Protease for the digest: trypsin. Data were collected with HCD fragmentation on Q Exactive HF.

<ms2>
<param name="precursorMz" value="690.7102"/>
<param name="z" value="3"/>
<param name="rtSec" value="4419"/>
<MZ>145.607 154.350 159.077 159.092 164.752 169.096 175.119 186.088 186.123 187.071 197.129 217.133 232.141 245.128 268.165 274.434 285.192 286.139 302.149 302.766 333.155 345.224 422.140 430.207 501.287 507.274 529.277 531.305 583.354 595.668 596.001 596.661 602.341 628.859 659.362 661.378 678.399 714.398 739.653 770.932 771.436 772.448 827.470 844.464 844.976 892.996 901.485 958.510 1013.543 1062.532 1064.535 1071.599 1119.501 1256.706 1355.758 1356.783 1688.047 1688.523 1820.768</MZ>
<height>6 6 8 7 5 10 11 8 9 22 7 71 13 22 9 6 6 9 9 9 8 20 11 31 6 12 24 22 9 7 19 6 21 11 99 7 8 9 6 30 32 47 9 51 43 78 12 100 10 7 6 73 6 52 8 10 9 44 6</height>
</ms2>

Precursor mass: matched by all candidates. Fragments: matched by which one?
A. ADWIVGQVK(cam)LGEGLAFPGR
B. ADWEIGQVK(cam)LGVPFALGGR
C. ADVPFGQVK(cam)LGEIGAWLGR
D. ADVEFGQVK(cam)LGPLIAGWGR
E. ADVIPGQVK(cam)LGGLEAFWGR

Best fit: C
Matched b and y ions per candidate: 3 for A, 3 for B, 18 for C, 7 for D and 5 for E.

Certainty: good, 90%
Explained peaks: 958.510 y9, 659.362 y6, 892.996 y16++, 1071.599 y10, 217.133 internal PF-CO, 1256.706 y11, 844.464 y15++, 772.448 y7, 771.436 y14++ 13C, 430.207 internal PFGQ, 770.932 y14++, 529.277 internal PFGQV, 245.128 internal PF, 531.305 y4, 187.071 b2, 602.341 y5, 345.224 y3, 232.141 y2, 901.485 y8, 175.119 y1, 628.859 y11++, 302.149 internal PFG, 286.139 b3, 714.398 internal PFGQVK(cam), 159.077 a2, 186.088 internal GQ, 333.155 internal FGQ, 678.399 y12++, 159.092 imm. W, 595.668 y16+++, 197.129 internal VP, 285.192 internal VK(cam)